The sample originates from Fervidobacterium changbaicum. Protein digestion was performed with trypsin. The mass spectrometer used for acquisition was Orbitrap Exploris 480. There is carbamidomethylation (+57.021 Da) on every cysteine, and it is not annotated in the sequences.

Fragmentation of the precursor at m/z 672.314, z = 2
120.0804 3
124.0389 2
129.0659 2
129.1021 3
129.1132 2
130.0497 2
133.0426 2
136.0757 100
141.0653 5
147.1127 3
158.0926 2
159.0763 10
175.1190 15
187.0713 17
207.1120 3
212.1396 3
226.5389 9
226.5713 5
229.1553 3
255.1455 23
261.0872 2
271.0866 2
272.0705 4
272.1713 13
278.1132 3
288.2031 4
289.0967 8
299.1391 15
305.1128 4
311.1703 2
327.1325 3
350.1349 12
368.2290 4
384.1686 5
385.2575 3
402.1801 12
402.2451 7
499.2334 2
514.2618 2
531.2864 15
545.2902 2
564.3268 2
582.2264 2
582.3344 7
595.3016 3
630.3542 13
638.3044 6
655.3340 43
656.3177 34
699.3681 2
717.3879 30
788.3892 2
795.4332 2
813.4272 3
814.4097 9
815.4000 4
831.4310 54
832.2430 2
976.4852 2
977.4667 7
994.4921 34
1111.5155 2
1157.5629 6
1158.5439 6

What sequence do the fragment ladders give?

The precursor is at m/z 672.314, its charge is 2+, and its neutral mass is 1342.613 Da.

y ladder from the C-terminus, baseline water + proton = 19.018:
y1 175.1190: +156.1012 = R
y2 288.2031: +113.0841 = L/I
y3 402.2451: +114.0420 = N
y4 531.2864: +129.0413 = E
y5 630.3542: +99.0678 = V
y6 717.3879: +87.0337 = S
y7 831.4310: +114.0431 = N
y8 994.4921: +163.0611 = Y
y9 1157.5629: +163.0708 = Y
From: last y ion; to: whole peptide (MH+); difference: 186.06 = a gap (could be A + D, or E + G, in either order)

Starting from a proton (1.007), the b series reads from the N-terminus:
b? 187.0713: +186.0640 = a gap (could be W, or A + D, or E + G, in either order)
b? 350.1349: +163.0636 = Y

These steps get as far as (186.0640 Da)YYNSVENLR, leaving the gaps open. Mass does not tell L from I, so L stands for either.

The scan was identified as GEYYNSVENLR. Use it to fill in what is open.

GE weighs 186.064, for the gap of 186.0640.
Its calculated mass is 1342.615 Da, and the precursor gives 1342.613.

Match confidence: almost certain, 99%
Peak assignments: imm. R at 129.1132, imm. Y at 136.0757, y(1)-NH3 at 158.0926, a(2) at 159.0763, y(1) at 175.1190, b(2) at 187.0713, int YN at 278.1132, y(2) at 288.2031, int YY-CO at 299.1391, int YY at 327.1325, b(3) at 350.1349, y(3) at 402.2451, y(4)-NH3 at 514.2618, y(4) at 531.2864, y(5) at 630.3542, y(6) at 717.3879, y(7)-H2O at 813.4272, y(7)-NH3 at 814.4097, y(7) at 831.4310, y(8)-H2O at 976.4852, y(8)-NH3 at 977.4667, y(8) at 994.4921, y(9) at 1157.5629